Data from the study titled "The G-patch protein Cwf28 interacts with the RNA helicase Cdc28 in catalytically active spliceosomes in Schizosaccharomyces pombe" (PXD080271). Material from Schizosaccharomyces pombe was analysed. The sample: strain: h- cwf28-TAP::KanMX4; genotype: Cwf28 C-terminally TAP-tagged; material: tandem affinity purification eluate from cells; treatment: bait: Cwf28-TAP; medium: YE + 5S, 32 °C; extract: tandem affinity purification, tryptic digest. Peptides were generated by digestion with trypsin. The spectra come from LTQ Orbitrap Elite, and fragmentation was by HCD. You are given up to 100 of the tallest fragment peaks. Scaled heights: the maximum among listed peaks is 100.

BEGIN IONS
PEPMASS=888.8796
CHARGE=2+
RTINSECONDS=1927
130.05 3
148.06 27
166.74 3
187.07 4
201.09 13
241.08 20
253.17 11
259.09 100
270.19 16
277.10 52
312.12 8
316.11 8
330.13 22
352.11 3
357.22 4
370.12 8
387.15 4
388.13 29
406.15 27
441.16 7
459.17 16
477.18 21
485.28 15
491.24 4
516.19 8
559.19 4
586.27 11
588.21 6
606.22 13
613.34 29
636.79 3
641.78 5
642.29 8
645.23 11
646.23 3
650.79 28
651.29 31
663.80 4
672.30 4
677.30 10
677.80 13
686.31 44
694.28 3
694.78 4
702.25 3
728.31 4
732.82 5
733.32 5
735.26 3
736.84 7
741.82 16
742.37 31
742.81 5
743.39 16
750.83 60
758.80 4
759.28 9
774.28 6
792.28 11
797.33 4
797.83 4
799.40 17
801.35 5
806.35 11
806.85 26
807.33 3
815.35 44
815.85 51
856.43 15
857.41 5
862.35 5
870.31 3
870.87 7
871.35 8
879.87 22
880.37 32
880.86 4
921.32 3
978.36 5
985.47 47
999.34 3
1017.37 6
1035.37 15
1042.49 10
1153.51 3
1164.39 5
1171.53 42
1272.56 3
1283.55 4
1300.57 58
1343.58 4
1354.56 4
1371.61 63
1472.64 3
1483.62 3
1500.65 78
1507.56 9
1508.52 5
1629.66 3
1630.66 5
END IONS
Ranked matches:
1. LRSQQEGGEGEEAEEE	high, 99%
Theoretical neutral mass: 1775.7446 Da
Intensity explained: 79%
Backbone bonds with an ion: 14 of 15
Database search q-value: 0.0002
Species: Schizosaccharomyces pombe
Precursor neutral mass: 1775.745 Da
Residues the ladder does not order: L1-R2
What each peak is:
* 259.09 = y2-H2O
* 1500.65 = b14
* 1371.61 = b13
* 750.83 = b14^2
* 1300.57 = b12
* 277.10 = y2
* 815.85 = b15^2 iso1
* 985.47 = b9
* 686.31 = b13^2
* 815.35 = b15^2
* 1171.53 = b11
* 880.37 = precursor-H2O^2 iso1
* 651.29 = b12^2 iso1
* 388.13 = y3-H2O
* 613.34 = b5
* 650.79 = b12^2
* 148.06 = y1
* 406.15 = y3
* 330.13 = int EEA
* 879.87 = precursor-H2O^2
* 477.18 = y4
* 799.40 = b7
* 459.17 = y4-H2O
* 270.19 = b2
* 741.82 = b14-H2O^2
* 485.28 = b4
* 1035.37 = y10
* 856.43 = b8
* 677.80 = b13-NH3^2
* 606.22 = y5
* 201.09 = int EA
* 806.35 = b15-H2O^2
* 586.27 = b11^2
* 792.28 = y7
* 253.17 = b2-NH3
* 1042.49 = b10
* 677.30 = b13-H2O^2
* 1507.56 = y14
* 316.11 = int EGE
* 312.12 = int EEA-H2O
* 1017.37 = y10-H2O
* 588.21 = y5-H2O
* 774.28 = y7-H2O
* 641.78 = b12-H2O^2
* 387.15 = int GEEA
* 1283.55 = b12-NH3
* 187.07 = int EG
* 357.22 = b3
* 1483.62 = b14-NH3
* 130.05 = y1-H2O